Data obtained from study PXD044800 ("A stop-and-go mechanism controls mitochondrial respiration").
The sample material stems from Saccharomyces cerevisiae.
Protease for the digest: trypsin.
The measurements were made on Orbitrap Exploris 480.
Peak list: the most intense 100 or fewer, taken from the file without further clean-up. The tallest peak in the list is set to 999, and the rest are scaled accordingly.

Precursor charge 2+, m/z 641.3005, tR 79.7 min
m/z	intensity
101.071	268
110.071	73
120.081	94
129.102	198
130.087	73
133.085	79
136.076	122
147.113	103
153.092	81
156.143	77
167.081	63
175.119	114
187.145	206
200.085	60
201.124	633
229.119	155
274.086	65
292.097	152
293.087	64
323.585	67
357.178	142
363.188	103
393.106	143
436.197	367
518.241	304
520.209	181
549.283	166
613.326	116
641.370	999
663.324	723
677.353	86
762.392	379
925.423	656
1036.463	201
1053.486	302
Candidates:
1. DLQM[Dioxidation]VNITC[Carbamidomethyl]R (confidence 0.90)
PTMs: dioxidation on M4 and carbamidomethylation on C9
Calculated mass: 1280.5853 Da
Precursor mass error: +0.9 ppm
Organism: Saccharomyces cerevisiae
Order taken from the database: D1-L2, T8-C9
Ions assigned: 663.324 (y5), 925.423 (y7), 201.124 (a2), 762.392 (y6), 436.197 (y3), 518.241 (y8-H2O 2+), 1053.486 (y8), 101.071 (imm(Q)), 1036.463 (y8-NH3), 520.209 (b4), 549.283 (y4), 229.119 (b2), 292.097 (internal QM[Dioxidation]), 357.178 (b3), 175.119 (y1)